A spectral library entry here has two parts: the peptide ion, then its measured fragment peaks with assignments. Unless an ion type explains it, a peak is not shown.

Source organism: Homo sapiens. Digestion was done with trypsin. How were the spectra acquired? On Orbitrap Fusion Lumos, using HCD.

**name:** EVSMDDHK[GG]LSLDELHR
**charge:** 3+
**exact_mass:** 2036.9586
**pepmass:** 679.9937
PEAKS
- 175.120   14% (y1+)
- 201.123   61% (a2+)
- 229.117   13% (b2+)
- 335.174   50% (y5++)
- 425.265   18% (y3+)
- 554.303   21% (y4+)
- 669.331   33% (y5+)
- 673.992   21% (precursor-H2O+++)
- 738.882   21% (y11++)
- 782.410   16% (y6+)
- 796.398   30% (y12++)
- 861.914   15% (y13++)
- 869.446   46% (y7+)
- 896.428   17% (y14-H2O++)
- 905.433   100% (y14++)
- 982.529   31% (y8+)
- 1224.681   19% (y9+)
//
Posterior probability: 0.99

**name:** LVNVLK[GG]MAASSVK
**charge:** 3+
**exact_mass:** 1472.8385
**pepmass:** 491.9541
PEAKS
- 129.102   18% (y1-H2O+)
- 130.085   10% (y1-NH3+)
- 147.112   20% (y1+)
- 185.165   100% (a2+)
- 186.124   47% (internal VN-CO)
- 213.160   35% (b2+)
- 214.118   41% (internal VN)
- 246.180   7% (y2+)
- 313.186   10% (internal VNV)
- 327.203   39% (b3+)
- 333.213   10% (y3+)
- 398.278   10% (a4+)
- 420.246   24% (y4+)
- 426.274   18% (b4+)
- 468.253   18% (y8++)
- 516.277   8% (y9-NH3++)
- 524.795   23% (y9++)
- 562.321   54% (y6+)
- 574.328   18% (y10++)
- 631.350   12% (y11++)
- 680.881   7% (y12++)
- 693.362   87% (y7+)
- 935.499   36% (y8+)
- 1048.583   45% (y9+)
//
Posterior probability: 0.99

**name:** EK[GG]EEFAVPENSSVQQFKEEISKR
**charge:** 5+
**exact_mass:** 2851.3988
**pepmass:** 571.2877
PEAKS
- 175.118   8% (y1+)
- 199.107   17% (internal PE-CO)
- 202.083   5% (internal NS)
- 227.102   14% (internal PE)
- 341.144   5% (internal PEN)
- 390.245   8% (y3+)
- 515.210   6% (internal PENSS)
- 518.793   5% (y8++)
- 574.310   9% (y9-NH3++)
- 582.823   5% (y9++)
- 612.262   4% (b4-H2O+)
- 614.278   4% (internal PENSSV)
- 635.993   100% (y16+++)
- 638.340   17% (y10-NH3++)
- 646.852   10% (y10++)
- 696.384   6% (y11++)
- 739.903   6% (y12++)
- 740.402   9% (y12++ iso1)
- 759.325   6% (b5-H2O+)
- 761.414   11% (y6+)
- 777.338   8% (b5+)
- 783.416   10% (y13++)
- 830.367   18% (b6-H2O+)
- 831.926   5% (y14-NH3++)
- 840.439   39% (y14++)
- 848.376   37% (b6+)
- 889.503   8% (y7+)
- 895.957   4% (y15-H2O++)
- 896.455   6% (y15-H2O++ iso1)
- 904.960   22% (y15++)
- 929.437   5% (b7-H2O+)
- 947.444   13% (b7+)
- 1036.575   7% (y8+)
- 1292.694   6% (y10+)
//
Posterior probability: 0.99